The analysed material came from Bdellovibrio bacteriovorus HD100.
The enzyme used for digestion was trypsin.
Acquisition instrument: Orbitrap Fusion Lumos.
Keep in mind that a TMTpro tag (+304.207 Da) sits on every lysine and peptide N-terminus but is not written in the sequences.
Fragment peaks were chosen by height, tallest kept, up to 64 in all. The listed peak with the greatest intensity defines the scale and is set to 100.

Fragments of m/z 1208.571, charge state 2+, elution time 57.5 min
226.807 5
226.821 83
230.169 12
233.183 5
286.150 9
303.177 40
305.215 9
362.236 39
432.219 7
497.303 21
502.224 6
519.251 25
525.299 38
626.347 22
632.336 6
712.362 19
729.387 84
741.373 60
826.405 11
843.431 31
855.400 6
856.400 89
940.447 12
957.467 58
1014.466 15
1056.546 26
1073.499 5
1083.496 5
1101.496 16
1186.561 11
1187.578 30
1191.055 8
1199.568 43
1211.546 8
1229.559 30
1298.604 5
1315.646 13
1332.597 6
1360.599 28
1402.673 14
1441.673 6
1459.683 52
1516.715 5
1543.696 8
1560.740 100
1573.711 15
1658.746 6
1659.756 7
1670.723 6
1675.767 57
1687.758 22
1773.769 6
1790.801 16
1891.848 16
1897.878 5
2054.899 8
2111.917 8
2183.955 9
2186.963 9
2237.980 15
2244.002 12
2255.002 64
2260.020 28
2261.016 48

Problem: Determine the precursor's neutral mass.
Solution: It comes to 2415.127 Da, via (m/z − 1.00728) × 2.

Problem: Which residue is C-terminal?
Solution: That is arginine (R).

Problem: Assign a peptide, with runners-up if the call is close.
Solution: GYTDDTGSQMVNNPLSEQR
ID confidence: firm
Alternatives: none found

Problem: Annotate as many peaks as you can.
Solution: 1560.740 y14, 856.400 b5, 729.387 y6, 741.373 b4, 1675.767 y15, 1199.568 precursor-18^2, 303.177 y2, 362.236 b1, 525.299 b2, 843.431 y7, 1229.559 b9, 1187.578 y10, 1360.599 b10, 1056.546 y9, 519.251 y4, 626.347 b3, 1687.758 b13, 497.303 a2, 712.362 y6-17, 1790.801 y16, 1891.848 y17, 1101.496 b8, 1014.466 b7, 1573.711 b12, 1402.673 y12, 1315.646 y11, 940.447 y8-17, 826.405 y7-17, 305.215 intact tag, 286.150 y2-17, 2054.899 y18, 1211.546 b9-18, 432.219 y3, 1659.756 a13, 1773.769 y16-17, 632.336 y5, 502.224 y4-17, 1658.746 y15-17, 1670.723 b13-17, 1332.597 a10, 1897.878 b15, 1073.499 a8, 1298.604 y11-17, 1083.496 b8-18

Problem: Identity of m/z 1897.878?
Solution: The signal at m/z 1897.878 is annotated b15: the first 15 residues (GYTDDTGSQMVNNPL), charge 1+.